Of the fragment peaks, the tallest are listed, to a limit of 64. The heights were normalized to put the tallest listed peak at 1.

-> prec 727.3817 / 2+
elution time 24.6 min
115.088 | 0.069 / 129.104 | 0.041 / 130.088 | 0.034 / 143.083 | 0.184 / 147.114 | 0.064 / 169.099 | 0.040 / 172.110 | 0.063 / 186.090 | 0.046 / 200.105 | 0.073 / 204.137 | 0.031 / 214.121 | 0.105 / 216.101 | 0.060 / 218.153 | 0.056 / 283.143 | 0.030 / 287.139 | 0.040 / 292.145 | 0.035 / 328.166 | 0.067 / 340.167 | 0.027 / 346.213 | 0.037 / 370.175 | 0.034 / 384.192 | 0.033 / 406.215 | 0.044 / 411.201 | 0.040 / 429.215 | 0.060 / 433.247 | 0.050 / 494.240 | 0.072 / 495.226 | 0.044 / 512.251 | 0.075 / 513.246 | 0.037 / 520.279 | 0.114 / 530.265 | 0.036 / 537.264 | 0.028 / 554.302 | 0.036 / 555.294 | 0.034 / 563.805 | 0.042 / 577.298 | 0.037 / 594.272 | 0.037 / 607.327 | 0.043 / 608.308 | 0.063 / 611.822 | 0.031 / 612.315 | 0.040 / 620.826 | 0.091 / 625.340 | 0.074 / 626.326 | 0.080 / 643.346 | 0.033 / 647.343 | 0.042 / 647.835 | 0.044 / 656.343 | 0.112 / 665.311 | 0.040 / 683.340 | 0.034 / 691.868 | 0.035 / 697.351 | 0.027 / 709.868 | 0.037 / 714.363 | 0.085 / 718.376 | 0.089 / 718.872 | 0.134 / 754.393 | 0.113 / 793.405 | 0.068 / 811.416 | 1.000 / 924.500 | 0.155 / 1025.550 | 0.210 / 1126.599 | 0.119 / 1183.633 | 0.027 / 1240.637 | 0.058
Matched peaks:
147.114  y1 +K
218.153  y2 +A
346.213  y4 +GA
433.247  y5 +S
520.279  y6 +S
714.363  y7 +H(+57.02)
811.416  y8 +P
406.215  y8++
924.500  y9 +L
1025.550  y10 +T
1126.599  y11 +T
563.805  y11++
1240.637  y12 +N
620.826  y12++
656.343  y13++ +A
691.868  y14++ +A
143.083  b2 +AA
214.121  b3 +A
328.166  b4 +N
429.215  b5 +T
530.265  b6 +T
643.346  b7 +L
129.104  y1-H2O
130.088  y1-NH3
793.405  y8-H2O
555.294  y11-NH3++
611.822  y12-H2O++
612.315  y12-NH3++
647.343  y13-H2O++
647.835  y13-NH3++
411.201  b5-H2O
512.251  b6-H2O
625.340  b7-H2O
626.326  b7-NH3
115.088  a2
718.376  prec-H2O++
718.872  prec-NH3++
186.090  int. AN
200.105  int. GAA
216.101  int. NT
287.139  int. ANT
292.145  int. PH(+57.02)
594.272  int. PH(+57.02)SSGA
Ranking: {"AAANTTLPH(+57.02)SSGAAK": "favoured, 75%"}

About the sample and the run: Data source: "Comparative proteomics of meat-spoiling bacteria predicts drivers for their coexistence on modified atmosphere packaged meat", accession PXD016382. Recorded for this sample: material: bacterial cells; medium: meat simulation medium; time: exponential growth phase. The proteins underwent trypsin digestion. The peptide ions were fragmented by HCD; the mass spectrometer was Q Exactive HF-X.